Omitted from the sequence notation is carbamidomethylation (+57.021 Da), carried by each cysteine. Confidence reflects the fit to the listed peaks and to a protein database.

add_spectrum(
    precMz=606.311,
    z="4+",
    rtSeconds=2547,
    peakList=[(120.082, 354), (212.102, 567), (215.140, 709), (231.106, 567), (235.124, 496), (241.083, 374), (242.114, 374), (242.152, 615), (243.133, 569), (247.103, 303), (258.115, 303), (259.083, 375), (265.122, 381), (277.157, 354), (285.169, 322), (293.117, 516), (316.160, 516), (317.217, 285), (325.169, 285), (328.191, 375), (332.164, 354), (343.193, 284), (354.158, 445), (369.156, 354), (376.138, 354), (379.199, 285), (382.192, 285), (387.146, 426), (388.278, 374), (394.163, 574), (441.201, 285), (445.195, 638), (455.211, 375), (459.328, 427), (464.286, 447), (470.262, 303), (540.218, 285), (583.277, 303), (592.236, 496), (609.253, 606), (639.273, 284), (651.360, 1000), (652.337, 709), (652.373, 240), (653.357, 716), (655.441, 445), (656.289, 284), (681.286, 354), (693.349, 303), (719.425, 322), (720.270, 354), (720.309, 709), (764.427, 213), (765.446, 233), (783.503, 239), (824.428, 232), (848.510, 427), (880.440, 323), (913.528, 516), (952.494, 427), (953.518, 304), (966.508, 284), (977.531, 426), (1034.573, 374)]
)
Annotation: y3 +GIK 317.217 | y4 +F 464.286 | y6 +GM 652.337 | y7 +L 765.446 | y9 +SN 966.508 | b2 +LQ 242.152 | b7 880.440 | imm F 120.082
ID: LQPHEFQGGTFTISNLGMFGIK, probability 90%
Modified residues: none; Taxon: Mus musculus; Observed mass: 2421.215 Da; Order not shown by the fragments: L1-Q2, P3-Q7, G8-I13, S14-N15, G17-M18, G20-K22

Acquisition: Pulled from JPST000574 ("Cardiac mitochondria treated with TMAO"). Sample organism: Mus musculus. Cardiac mitochondrial fractions; SDS-PAGE lanes cut into 7 sections, in-gel trypsin digestion; nano-LC (ChromeXP C18 chip, trap and elute, 40 min gradient) coupled to TripleTOF 5600+ via nano-ESI, duplicate injections. Sample details: run type: fraction series; material: cardiac mitochondria; extract: SDS-PAGE in-gel tryptic digest. Digest: trypsin. Instrument of acquisition: TripleTOF 5600.